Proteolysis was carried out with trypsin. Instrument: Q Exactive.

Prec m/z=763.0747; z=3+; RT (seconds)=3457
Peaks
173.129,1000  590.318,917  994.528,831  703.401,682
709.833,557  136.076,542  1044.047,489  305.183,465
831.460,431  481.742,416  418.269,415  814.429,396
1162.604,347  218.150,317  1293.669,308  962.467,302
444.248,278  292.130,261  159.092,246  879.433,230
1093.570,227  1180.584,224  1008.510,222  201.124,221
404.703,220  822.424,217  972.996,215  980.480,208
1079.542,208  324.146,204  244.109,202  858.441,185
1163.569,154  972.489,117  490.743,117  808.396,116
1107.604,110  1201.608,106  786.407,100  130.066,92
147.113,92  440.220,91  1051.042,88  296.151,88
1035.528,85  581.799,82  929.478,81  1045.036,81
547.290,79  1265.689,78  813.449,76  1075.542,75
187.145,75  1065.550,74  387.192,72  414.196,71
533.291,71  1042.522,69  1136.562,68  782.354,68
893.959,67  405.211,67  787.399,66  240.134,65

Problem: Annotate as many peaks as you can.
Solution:
ion	m/z
y1	147.113
y2	218.150
y3	305.183
y4	418.269
y5	533.291
y6	590.318
y7	703.401
y8	831.460
y9	994.528
y10	1107.604
y19^2	1044.047
b2	201.124
b9	1008.510
b10	1079.542
b11	1180.584
b12	1293.669
b19^2	1035.528
y8-H2O	813.449
y8-NH3	814.429
b11-H2O	1162.604
b11-NH3	1163.569
b11-H2O^2	581.799
a2	173.129
a12	1265.689
internal-YQ	292.130
internal-DISA	387.192
internal-QLGD	414.196
Y immonium	136.076

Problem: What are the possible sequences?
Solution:
- SLPLRPDNDATLYQLGDISAK (prob. 99%)

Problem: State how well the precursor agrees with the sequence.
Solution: The m/z should be 763.0691 in theory, so the error is +7.3 ppm.